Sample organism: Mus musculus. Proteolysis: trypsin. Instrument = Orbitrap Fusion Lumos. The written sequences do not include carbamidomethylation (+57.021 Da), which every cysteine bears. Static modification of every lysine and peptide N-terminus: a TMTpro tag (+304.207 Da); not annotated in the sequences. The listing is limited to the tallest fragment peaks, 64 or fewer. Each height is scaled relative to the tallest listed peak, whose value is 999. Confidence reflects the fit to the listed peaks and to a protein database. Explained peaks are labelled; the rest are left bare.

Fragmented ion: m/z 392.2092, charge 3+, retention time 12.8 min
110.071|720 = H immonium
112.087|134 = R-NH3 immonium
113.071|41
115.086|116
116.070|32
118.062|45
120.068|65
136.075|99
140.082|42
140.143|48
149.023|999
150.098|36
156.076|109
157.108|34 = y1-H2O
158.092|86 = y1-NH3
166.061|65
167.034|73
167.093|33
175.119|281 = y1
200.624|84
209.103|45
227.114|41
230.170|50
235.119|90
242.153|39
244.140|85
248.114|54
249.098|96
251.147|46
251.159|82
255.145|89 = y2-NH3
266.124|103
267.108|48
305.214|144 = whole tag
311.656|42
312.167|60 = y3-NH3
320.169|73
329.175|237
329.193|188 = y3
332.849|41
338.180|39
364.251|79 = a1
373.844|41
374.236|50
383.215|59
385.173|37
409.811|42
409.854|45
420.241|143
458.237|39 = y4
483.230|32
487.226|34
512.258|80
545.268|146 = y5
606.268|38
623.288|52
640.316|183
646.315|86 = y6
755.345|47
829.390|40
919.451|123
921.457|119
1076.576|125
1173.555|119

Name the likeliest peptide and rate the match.
SHTSEGPR (very high)

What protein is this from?
Protein NDRG1 (Ndrg1, Q62433), residues 344 to 351.

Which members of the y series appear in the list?
y1, y3, y4, y5 and y6.

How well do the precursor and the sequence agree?
Since the calculated m/z is 392.2094, the error works out to -0.4 ppm.